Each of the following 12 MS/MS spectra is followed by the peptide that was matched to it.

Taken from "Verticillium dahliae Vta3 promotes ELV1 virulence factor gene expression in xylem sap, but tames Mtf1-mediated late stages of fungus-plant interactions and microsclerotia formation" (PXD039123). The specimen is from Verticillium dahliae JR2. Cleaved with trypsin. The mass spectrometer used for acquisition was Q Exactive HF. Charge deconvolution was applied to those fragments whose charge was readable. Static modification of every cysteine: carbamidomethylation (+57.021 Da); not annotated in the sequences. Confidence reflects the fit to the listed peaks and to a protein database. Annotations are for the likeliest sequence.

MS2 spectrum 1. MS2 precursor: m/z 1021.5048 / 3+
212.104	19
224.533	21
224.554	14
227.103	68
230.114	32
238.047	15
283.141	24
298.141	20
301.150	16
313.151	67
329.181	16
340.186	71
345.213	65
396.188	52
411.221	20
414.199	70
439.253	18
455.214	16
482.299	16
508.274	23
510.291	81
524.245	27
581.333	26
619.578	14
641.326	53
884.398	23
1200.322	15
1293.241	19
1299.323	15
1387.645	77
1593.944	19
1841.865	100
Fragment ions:
345.213 → y3
508.274 → y4
1387.645 → y11
1841.865 → y15
313.151 → b3
414.199 → b4
641.326 → b6
396.188 → b4-H2O
524.245 → b5-H2O
212.104 → QT-H2O internal
227.103 → PE internal
230.114 → QT internal
283.141 → AQT-H2O internal
298.141 → APE internal
301.150 → AQT internal
329.181 → TQV internal
340.186 → PEL internal
411.221 → APEL internal
439.253 → PELV internal
455.214 → PELD internal
510.291 → PELVA internal
Interpretation: (+42.01)-AAQTQVAPELVAPELDPKYDNFDYPTK
How sure: fairly high
Precursor error: +0.2 ppm
Intensity explained: 83%
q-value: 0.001

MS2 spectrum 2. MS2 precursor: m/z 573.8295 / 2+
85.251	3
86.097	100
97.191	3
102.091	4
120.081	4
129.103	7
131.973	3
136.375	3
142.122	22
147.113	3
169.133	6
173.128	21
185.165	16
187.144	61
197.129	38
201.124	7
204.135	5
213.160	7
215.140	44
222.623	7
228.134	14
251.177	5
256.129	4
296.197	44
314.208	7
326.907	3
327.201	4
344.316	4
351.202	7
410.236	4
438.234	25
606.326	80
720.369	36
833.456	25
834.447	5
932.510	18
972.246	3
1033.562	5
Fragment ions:
147.113 → y1
204.135 → y2
351.202 → y3
438.234 → y4
606.326 → y6
720.369 → y7
833.456 → y8
932.510 → y9
1033.562 → y10
215.140 → b2
314.208 → b3
129.103 → y1-H2O
197.129 → b2-H2O
296.197 → b3-H2O
187.144 → a2
173.128 → TV-CO internal
185.165 → VL-CO internal
201.124 → TV internal
213.160 → VL internal
228.134 → LN internal
256.129 → PAS internal
327.201 → VLN internal
86.097 → imm(L/I)
120.081 → imm(F)
Interpretation: ITVLNPASFGK
How sure: high
Precursor error: -0.0 ppm
Intensity explained: 89%
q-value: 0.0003
Protein: RFX-type winged-helix domain-containing protein (BJF96_g1402, A0A2J8E2X3)
Location: 227-237
Organism: Verticillium dahliae

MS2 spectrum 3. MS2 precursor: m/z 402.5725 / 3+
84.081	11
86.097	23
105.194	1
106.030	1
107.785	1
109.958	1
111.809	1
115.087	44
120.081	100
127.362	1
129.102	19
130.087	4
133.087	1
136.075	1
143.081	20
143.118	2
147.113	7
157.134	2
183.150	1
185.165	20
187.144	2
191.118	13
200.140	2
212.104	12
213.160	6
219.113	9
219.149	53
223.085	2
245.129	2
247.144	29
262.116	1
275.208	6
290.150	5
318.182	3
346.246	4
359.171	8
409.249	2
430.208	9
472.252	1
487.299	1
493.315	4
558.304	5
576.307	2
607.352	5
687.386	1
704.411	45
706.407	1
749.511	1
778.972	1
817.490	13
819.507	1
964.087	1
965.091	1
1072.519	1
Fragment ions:
147.113 → y1
275.208 → y2
346.246 → y3
493.315 → y4
607.352 → y5
704.411 → y6
817.490 → y7
409.249 → y7++
143.081 → b2
290.150 → b3
129.102 → y1-H2O
130.087 → y1-NH3
687.386 → y6-NH3
115.087 → a2
185.165 → VL-CO internal
191.118 → AF-CO internal
200.140 → AK internal
212.104 → PN internal
213.160 → VL internal
219.113 → AF internal
219.149 → FV-CO internal
247.144 → FV internal
318.182 → AFV internal
359.171 → PNF internal
430.208 → PNFA internal
558.304 → PNFAK internal
84.081 → imm(K-NH3)
86.097 → imm(L/I)
120.081 → imm(F)
Interpretation: AAFVLPNFAKK
How sure: high
Precursor error: -1.0 ppm
Intensity explained: 93%
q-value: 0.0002
Protein: PABS domain-containing protein (BJF96_g7138, A0A444S2T1)
Location: 278-288
Organism: Verticillium dahliae

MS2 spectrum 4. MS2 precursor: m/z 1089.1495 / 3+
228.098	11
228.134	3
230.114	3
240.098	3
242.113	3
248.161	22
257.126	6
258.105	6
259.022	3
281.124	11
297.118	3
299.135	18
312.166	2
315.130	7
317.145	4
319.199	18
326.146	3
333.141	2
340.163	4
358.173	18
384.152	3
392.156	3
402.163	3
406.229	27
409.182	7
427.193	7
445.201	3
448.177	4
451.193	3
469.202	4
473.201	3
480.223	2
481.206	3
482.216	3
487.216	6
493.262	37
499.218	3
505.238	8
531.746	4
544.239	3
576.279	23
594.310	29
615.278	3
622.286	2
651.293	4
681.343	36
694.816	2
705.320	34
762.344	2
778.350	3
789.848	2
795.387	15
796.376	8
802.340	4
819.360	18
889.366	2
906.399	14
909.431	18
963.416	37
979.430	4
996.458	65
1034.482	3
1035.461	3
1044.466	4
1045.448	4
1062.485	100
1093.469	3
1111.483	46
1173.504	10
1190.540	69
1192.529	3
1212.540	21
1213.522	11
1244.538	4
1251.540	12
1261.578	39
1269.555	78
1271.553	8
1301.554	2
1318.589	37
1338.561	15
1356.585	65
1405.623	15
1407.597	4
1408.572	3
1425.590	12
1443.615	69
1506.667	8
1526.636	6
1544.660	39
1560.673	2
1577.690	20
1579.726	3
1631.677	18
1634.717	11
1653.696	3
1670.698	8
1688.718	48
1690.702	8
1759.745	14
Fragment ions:
248.161 → y2
319.199 → y3
406.229 → y4
493.262 → y5
594.310 → y6
681.343 → y7
795.387 → y8
909.431 → y9
996.458 → y10
1111.483 → y11
1212.540 → y12
1269.555 → y13
1356.585 → y14
1443.615 → y15
1544.660 → y16
1631.677 → y17
1688.718 → y18
1759.745 → y19
358.173 → b4
505.238 → b5
576.279 → b6
705.320 → b7
819.360 → b8
906.399 → b9
963.416 → b10
482.216 → b10++
1062.485 → b11
531.746 → b11++
1190.540 → b12
1261.578 → b13
1318.589 → b14
1405.623 → b15
1506.667 → b16
1577.690 → b17
1634.717 → b18
778.350 → y8-NH3
979.430 → y10-NH3
1093.469 → y11-H2O
1251.540 → y13-H2O
1338.561 → y14-H2O
1425.590 → y15-H2O
1526.636 → y16-H2O
1670.698 → y18-H2O
340.163 → b4-H2O
802.340 → b8-NH3
889.366 → b9-NH3
473.201 → b10-H2O++
1044.466 → b11-H2O
1045.448 → b11-NH3
1173.504 → b12-NH3
1244.538 → b13-NH3
622.286 → b13-H2O++
1301.554 → b14-NH3
651.293 → b14-NH3++
694.816 → b15-NH3++
1560.673 → b17-NH3
1034.482 → a11
228.134 → VQ internal
230.114 → TAG internal
257.126 → QAG internal
297.118 → AEN-H2O internal
315.130 → AEN internal
317.145 → AGST internal
333.141 → GSTS internal
402.163 → AENS internal
Interpretation: KGGDFAENSGVQAGSTAGSTSSGTDSNNSTSSATK
How sure: high
Precursor error: +0.5 ppm
Intensity explained: 88%
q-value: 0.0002
Protein: Uncharacterized protein (BJF96_g9217, A0AA44WB42)
Location: 37-71
Organism: Verticillium dahliae

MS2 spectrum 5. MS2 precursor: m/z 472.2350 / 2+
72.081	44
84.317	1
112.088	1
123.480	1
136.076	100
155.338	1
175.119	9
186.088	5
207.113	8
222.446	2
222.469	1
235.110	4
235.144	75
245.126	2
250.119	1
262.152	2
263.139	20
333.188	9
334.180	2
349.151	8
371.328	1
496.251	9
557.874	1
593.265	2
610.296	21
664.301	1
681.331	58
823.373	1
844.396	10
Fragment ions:
175.119 → y1
262.152 → y2
333.188 → y3
496.251 → y4
610.296 → y5
681.331 → y6
844.396 → y7
263.139 → b2
334.180 → b3
245.126 → b2-H2O
235.144 → a2
186.088 → AN internal
207.113 → YA-CO internal
235.110 → YA internal
349.151 → YAN internal
72.081 → imm(V)
112.088 → imm(R-NH3)
136.076 → imm(Y)
Interpretation: VYANYASR
How sure: high
Precursor error: -0.5 ppm
Intensity explained: 96%
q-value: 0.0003
Protein: RFX-type winged-helix domain-containing protein (BJF96_g1402, A0A2J8E2X3)
Location: 214-221
Organism: Verticillium dahliae

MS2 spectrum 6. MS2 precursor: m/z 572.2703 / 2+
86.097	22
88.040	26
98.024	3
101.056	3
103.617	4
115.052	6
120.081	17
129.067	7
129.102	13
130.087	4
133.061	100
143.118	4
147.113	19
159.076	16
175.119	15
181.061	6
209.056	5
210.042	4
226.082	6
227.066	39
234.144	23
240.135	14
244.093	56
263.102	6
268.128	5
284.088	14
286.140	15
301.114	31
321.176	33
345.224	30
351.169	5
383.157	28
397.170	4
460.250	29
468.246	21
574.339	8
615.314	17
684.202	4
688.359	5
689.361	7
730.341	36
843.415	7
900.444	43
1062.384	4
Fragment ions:
147.113 → y1
234.144 → y2
321.176 → y3
468.246 → y4
615.314 → y5
730.341 → y6
843.415 → y7
900.444 → y8
244.093 → b2
301.114 → b3
129.102 → y1-H2O
130.087 → y1-NH3
226.082 → b2-H2O
227.066 → b2-NH3
284.088 → b3-NH3
397.170 → b4-NH3
88.040 → a1
263.102 → DF internal
286.140 → GID internal
86.097 → imm(L/I)
120.081 → imm(F)
Interpretation: DQGIDFFSSK
How sure: high
Precursor error: +1.4 ppm
Intensity explained: 59%
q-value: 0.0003
Protein: Malate dehydrogenase (BJF96_g5591, A0A2J8CJ05)
Location: 277-286
Organism: Verticillium dahliae

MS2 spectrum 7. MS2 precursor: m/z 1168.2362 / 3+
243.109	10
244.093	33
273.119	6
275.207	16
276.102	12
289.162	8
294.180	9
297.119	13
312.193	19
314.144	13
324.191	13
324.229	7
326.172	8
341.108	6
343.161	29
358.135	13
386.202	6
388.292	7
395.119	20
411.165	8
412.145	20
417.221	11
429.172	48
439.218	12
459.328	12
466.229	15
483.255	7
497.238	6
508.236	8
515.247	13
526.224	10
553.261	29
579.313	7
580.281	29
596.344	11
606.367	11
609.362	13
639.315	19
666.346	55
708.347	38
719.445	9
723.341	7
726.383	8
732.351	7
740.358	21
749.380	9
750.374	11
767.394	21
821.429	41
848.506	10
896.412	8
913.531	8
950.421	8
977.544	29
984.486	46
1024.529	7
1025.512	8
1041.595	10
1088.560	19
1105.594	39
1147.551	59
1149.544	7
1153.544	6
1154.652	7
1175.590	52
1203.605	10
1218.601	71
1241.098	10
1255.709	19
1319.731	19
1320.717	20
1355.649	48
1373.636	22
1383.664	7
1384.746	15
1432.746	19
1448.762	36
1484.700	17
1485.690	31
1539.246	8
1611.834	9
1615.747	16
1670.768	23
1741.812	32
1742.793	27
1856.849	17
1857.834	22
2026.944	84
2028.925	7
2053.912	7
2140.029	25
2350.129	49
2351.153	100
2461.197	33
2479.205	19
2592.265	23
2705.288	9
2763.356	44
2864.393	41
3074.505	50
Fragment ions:
289.162 → y2
417.221 → y3
580.281 → y4
708.347 → y5
821.429 → y6
984.486 → y7
1147.551 → y8
1218.601 → y9
1355.649 → y10
1484.700 → y11
1670.768 → y12
1741.812 → y13
1856.849 → y14
2026.944 → y16
2140.029 → y17
2350.129 → y19
1175.590 → y19++
2479.205 → y20
2592.265 → y21
2763.356 → y23
2864.393 → y24
3074.505 → y26
314.144 → b3
429.172 → b4
526.224 → b5
639.315 → b6
740.358 → b7
1153.544 → b11
2461.197 → y20-H2O
297.119 → b3-NH3
411.165 → b4-H2O
412.145 → b4-NH3
723.341 → b7-NH3
243.109 → NQ internal
244.093 → QD internal
273.119 → TGN internal
294.180 → PIT-H2O internal
312.193 → PIT internal
324.229 → PLL internal
326.172 → DPI internal
358.135 → NQD internal
386.202 → ITGN internal
483.255 → PITGN internal
596.344 → PITGNL internal
609.362 → PLLGID internal
1485.690 → y11 iso1
Interpretation: ANQDPITGNLEPLLGIDAWEHAYYLQYQNR
How sure: high
Precursor error: -2.4 ppm
Intensity explained: 58%
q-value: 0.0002

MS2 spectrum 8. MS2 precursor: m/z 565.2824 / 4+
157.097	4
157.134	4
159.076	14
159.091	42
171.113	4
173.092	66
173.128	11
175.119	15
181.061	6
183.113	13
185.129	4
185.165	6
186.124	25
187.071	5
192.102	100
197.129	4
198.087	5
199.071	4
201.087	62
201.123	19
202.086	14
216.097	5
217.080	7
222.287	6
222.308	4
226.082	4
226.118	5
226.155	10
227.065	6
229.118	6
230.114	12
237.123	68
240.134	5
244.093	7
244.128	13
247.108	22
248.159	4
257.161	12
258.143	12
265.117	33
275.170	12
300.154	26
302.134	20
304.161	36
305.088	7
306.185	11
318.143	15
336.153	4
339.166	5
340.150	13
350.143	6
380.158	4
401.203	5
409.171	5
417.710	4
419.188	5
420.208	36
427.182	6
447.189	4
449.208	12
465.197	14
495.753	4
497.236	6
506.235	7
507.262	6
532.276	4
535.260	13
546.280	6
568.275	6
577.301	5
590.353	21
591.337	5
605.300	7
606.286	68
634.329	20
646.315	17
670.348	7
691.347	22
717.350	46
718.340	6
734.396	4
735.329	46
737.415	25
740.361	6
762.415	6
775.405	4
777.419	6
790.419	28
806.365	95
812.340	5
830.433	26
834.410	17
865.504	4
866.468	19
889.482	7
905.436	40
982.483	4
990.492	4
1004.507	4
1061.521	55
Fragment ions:
248.159 → y2
420.208 → y4
606.286 → y5
735.329 → y6
806.365 → y7
905.436 → y8
1004.507 → y9
1061.521 → y10
265.117 → b2
336.153 → b3
465.197 → b4
247.108 → b2-H2O
318.143 → b3-H2O
447.189 → b4-H2O
237.123 → a2
300.154 → AEV internal
302.134 → TAE internal
350.143 → PDH internal
401.203 → TAEV internal
506.235 → PDHVG internal
605.300 → PDHVGV internal
159.091 → imm(W)
Interpretation: YTAEVGKPDHVGVVAEWDGTK
How sure: high
Precursor error: -0.4 ppm
Intensity explained: 39%
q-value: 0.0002

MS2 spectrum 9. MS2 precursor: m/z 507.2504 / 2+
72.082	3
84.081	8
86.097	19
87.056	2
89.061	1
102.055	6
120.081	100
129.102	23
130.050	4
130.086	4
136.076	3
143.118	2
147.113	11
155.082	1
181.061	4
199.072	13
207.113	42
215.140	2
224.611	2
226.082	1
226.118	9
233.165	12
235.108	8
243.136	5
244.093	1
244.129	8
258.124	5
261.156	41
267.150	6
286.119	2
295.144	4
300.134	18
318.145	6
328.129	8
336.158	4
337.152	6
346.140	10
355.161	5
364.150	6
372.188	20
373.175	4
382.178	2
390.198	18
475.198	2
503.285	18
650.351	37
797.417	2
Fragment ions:
147.113 → y1
261.156 → y2
390.198 → y3
503.285 → y4
650.351 → y5
797.417 → y6
130.050 → b1
364.150 → b3
129.102 → y1-H2O
130.086 → y1-NH3
244.129 → y2-NH3
372.188 → y3-H2O
373.175 → y3-NH3
243.136 → y4-H2O++
199.072 → b2-H2O
346.140 → b3-H2O
102.055 → a1
336.158 → a3
207.113 → SF-CO internal
226.082 → EN-H2O internal
235.108 → SF internal
244.093 → EN internal
267.150 → FF-CO internal
295.144 → FF internal
382.178 → SFF internal
84.081 → imm(K-NH3)
86.097 → imm(L/I)
87.056 → imm(N)
120.081 → imm(F)
Interpretation: (+42.01)-SSFFIENK
How sure: high
Precursor error: -0.3 ppm
Intensity explained: 83%
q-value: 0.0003
Protein: Phospho-2-dehydro-3-deoxyheptonate aldolase (BJF96_g4741, A0A2J8FQD2)
Location: 2-9
Organism: Verticillium dahliae

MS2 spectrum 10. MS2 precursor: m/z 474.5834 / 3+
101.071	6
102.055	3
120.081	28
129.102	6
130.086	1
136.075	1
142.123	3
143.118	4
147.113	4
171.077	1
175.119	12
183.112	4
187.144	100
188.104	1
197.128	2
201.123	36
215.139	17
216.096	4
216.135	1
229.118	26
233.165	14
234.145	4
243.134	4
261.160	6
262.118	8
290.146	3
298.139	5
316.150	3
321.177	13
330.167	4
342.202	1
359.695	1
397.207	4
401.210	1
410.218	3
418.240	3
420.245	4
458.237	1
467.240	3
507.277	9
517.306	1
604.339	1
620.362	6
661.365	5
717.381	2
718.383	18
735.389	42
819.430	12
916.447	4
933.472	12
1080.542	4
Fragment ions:
175.119 → y1
290.146 → y2
418.240 → y3
517.306 → y4
604.339 → y5
661.365 → y6
718.383 → y7
359.695 → y7++
819.430 → y8
410.218 → y8++
933.472 → y9
467.240 → y9++
1080.542 → y10
229.118 → b2
342.202 → b3
401.210 → y3-NH3
916.447 → y9-NH3
458.237 → y9-H2O++
201.123 → a2
216.096 → TGG internal
102.055 → imm(E)
120.081 → imm(F)
Interpretation: VELFNTGGSVKDR
How sure: high
Precursor error: -1.9 ppm
Intensity explained: 39%
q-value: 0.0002
Protein: Cystathionine beta-synthase (BJF96_g3235, A0A444RSI8)
Location: 48-60
Organism: Verticillium dahliae

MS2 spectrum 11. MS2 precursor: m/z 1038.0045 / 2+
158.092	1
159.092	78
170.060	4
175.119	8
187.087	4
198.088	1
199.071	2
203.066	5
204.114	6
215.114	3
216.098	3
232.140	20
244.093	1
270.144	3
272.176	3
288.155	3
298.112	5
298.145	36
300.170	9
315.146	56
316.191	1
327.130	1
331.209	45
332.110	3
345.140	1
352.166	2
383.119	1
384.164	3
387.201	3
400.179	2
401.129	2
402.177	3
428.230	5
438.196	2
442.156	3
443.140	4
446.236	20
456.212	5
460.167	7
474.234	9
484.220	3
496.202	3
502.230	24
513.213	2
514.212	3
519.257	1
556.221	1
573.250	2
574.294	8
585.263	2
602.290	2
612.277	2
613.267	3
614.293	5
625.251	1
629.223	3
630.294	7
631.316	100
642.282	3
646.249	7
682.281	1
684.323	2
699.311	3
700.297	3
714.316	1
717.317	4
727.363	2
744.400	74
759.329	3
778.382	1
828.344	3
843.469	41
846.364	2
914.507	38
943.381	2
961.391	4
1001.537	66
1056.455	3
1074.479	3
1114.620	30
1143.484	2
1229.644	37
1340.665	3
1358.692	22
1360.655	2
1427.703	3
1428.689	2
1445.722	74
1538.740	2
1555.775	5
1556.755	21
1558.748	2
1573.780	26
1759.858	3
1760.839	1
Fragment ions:
175.119 → y1
232.140 → y2
331.209 → y3
446.236 → y4
574.294 → y5
631.316 → y6
744.400 → y7
843.469 → y8
914.507 → y9
1001.537 → y10
1114.620 → y11
1229.644 → y12
1358.692 → y13
1445.722 → y14
1573.780 → y15
1759.858 → y16
203.066 → b2
502.230 → b4
630.294 → b5
717.317 → b6
846.364 → b7
961.391 → b8
1074.479 → b9
158.092 → y1-NH3
215.114 → y2-NH3
428.230 → y4-H2O
614.293 → y6-NH3
1427.703 → y14-H2O
1428.689 → y14-NH3
1555.775 → y15-H2O
1556.755 → y15-NH3
778.382 → y15-H2O++
484.220 → b4-H2O
612.277 → b5-H2O
613.267 → b5-NH3
699.311 → b6-H2O
700.297 → b6-NH3
943.381 → b8-H2O
1056.455 → b9-H2O
288.155 → a3
474.234 → a4
602.290 → a5
198.088 → QS-H2O internal
216.098 → QS internal
244.093 → QD internal
272.176 → LW-CO internal
300.170 → LW internal
315.146 → WQ internal
327.130 → QSE-H2O internal
332.110 → SED internal
345.140 → QSE internal
384.164 → WQS-H2O internal
387.201 → SLW internal
402.177 → WQS internal
460.167 → QSED internal
159.092 → imm(W)
Interpretation: DSLWQSEDLSAVIGQDVGR
How sure: high
Precursor error: -1.1 ppm
Intensity explained: 87%
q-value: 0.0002

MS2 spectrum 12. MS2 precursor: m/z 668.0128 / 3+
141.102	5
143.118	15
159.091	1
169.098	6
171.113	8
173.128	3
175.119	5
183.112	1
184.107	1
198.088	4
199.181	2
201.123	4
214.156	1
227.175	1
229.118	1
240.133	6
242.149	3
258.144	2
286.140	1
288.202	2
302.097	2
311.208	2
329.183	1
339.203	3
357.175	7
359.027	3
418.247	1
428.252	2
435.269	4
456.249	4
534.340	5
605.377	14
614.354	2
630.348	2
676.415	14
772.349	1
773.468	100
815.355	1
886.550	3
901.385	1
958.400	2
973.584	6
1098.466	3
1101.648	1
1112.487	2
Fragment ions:
175.119 → y1
288.202 → y2
435.269 → y3
534.340 → y4
605.377 → y5
676.415 → y6
773.468 → y7
886.550 → y8
973.584 → y9
1101.648 → y11
171.113 → b2
242.149 → b3
357.175 → b4
456.249 → b5
772.349 → b8
901.385 → b9
958.400 → b10
418.247 → y3-NH3
1098.466 → b12-H2O
143.118 → a2
214.156 → a3
329.183 → a4
428.252 → a5
141.102 → PA-CO internal
169.098 → PA internal
173.128 → SL-CO internal
183.112 → SL-H2O internal
201.123 → SL internal
240.133 → PAA internal
286.140 → VAD internal
302.097 → DEG internal
339.203 → PAAV internal
Interpretation: AVADVSNDEGASLPAAVFLR
How sure: high
Precursor error: -0.1 ppm
Intensity explained: 91%
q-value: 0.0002
Protein: Uncharacterized protein (BJF96_g5298, A0A2J8C3B5)
Location: 80-99
Organism: Verticillium dahliae